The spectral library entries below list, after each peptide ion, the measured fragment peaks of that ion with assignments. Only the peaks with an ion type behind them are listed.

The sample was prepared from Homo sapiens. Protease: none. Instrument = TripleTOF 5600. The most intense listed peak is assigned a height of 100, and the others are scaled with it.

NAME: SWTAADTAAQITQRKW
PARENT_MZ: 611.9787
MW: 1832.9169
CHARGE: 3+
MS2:
159.0930|12 "Imm-W"
246.1250|54 "a2+"
274.1160|26 "b2+"
375.1680|12 "b3+"
605.9730|27 "precursor-H2O+++"
617.3510|11 "y4+"
694.8710|24 "y12++"
718.4000|35 "y5+"
780.9120|82 "y14++"
831.4800|25 "y6+"
942.5330|12 "y7-NH3+"
959.5460|19 "y7+"
1030.5680|33 "y8+"
1101.6071|28 "y9+"
1202.6639|21 "y10+"
1317.6780|23 "y11+"
1459.7629|29 "y13+"
1542.8030|25 "y14-H2O+"
1560.7950|100 "y14+"
//
Assignment confidence: confident

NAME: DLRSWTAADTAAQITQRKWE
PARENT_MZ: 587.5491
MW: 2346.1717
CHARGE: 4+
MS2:
159.0930|14 "Imm-W"
359.1560|19 "internal TAAD"
371.1910|11 "b6-H2O++"
385.2140|15 "b3+"
514.3120|14 "internal TQRK"
580.3180|40 "y9++"
583.0490|19 "precursor-H2O++++"
583.2850|11 "precursor-NH3++++"
630.3130|17 "b12++"
658.3320|38 "b5+"
723.8640|95 "y12++"
741.3640|52 "b6-H2O+"
746.3980|12 "y5+"
750.3900|18 "y13-H2O++"
759.3770|100 "b6+"
759.3930|90 "y13++"
794.8980|25 "y14++"
802.4160|13 "a7+"
812.4190|20 "b7-H2O+"
830.4240|53 "b7+"
847.4480|68 "y6+"
901.4540|30 "b8+"
960.5240|48 "y7+"
1016.4680|16 "b9+"
1071.5480|12 "y8-NH3+"
1088.5840|36 "y8+"
1159.6180|27 "y9+"
1230.6600|45 "y10+"
1331.6880|40 "y11+"
1428.7190|39 "y12-H2O+"
1499.7400|22 "y13-H2O+"
1517.7629|29 "y13+"
1570.8130|21 "y14-H2O+"
//
Assignment confidence: confident